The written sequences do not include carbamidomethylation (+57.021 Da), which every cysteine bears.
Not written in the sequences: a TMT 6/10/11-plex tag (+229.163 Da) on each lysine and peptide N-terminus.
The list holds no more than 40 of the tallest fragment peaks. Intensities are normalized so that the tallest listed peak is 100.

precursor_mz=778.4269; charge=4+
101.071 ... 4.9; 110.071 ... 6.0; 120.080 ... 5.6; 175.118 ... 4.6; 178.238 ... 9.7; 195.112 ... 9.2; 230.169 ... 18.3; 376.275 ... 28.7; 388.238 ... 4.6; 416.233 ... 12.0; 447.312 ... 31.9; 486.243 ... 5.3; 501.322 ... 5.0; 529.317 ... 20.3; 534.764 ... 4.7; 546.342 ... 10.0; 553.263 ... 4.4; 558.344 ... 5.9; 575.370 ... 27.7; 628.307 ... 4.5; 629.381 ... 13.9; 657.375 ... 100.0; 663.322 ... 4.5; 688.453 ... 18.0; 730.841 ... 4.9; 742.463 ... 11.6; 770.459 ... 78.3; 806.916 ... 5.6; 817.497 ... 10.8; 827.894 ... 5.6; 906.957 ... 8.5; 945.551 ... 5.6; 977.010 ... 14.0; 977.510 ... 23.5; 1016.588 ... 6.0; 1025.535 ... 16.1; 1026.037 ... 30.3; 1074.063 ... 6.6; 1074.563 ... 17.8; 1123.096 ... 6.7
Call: GELQLPPPPPPGHYGAWAAQELQAK
Reliability: near certain
From protein: PSP proline-rich domain-containing protein (SF3B2, A0ABI8ART7); Protein positions: 11-35; Protein's organism: Felis catus; Precursor neutral mass: 3109.678 Da
Interpreted peaks: 101.071 imm. Q; 110.071 imm. H; 195.112 int PP; 230.169 cleaved tag; 376.275 y1+; 388.238 a2+; 416.233 b2+; 447.312 y2+; 486.243 int PPPGH; 501.322 a3+; 529.317 b3+; 558.344 y3-NH3+; 575.370 y3+; 629.381 a4+; 657.375 b4+; 688.453 y4+; 742.463 a5+; 770.459 b5+; 817.497 y5+; 945.551 y6+; 977.010 y16++; 977.510 y16++ M+1; 1016.588 y7+; 1025.535 y17++; 1026.037 y17++ M+1; 1074.063 y18++; 1074.563 b19-H2O++

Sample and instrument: The sample derives from Felis catus. The sample: material: kidney cortex. The protease here was trypsin. Acquisition was done on Orbitrap Fusion Lumos.